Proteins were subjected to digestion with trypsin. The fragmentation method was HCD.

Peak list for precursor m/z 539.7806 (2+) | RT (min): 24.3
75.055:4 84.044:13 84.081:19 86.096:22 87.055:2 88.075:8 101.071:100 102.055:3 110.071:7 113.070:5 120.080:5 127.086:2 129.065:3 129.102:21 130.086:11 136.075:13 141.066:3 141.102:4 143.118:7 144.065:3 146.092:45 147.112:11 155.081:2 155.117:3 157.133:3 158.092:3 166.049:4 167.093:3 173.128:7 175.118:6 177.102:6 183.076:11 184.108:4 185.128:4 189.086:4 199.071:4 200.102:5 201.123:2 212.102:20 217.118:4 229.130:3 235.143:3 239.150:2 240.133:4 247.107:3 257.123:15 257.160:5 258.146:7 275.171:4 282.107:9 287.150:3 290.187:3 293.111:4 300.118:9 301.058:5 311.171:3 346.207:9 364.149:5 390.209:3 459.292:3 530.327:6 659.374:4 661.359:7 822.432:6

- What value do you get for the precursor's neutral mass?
  1077.547 Da. Working: subtract the proton mass 1.00728 from the m/z, then multiply by 2.

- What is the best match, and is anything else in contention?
  [+57.0215]-AQYEALAQK
Assignment confidence: 90%

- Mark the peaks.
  {"147.112": "y1", "275.171": "y2", "346.207": "y3", "459.292": "y4", "530.327": "y5", "659.374": "y6", "822.432": "y7", "129.065": "b1", "257.123": "b2", "129.102": "y1-H2O", "130.086": "y1-NH3", "257.160": "y2-H2O", "258.146": "y2-NH3", "101.071": "a1", "229.130": "a2", "157.133": "internal-AL-CO", "185.128": "internal-AL", "200.102": "internal-AQ", "293.111": "internal-YE", "364.149": "internal-YEA", "84.044": "Imm-E-H2O", "84.081": "Imm-K-NH3", "86.096": "Imm-L/I", "102.055": "Imm-E", "136.075": "Imm-Y"}

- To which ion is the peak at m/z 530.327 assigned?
  The peak at m/z 530.327 is y5: the last 5 residues (ALAQK), charge 1+.

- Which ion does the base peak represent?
  m/z 101.071 represents a1, namely the first residue (A), charge 1+, minus CO.

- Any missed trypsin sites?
  No.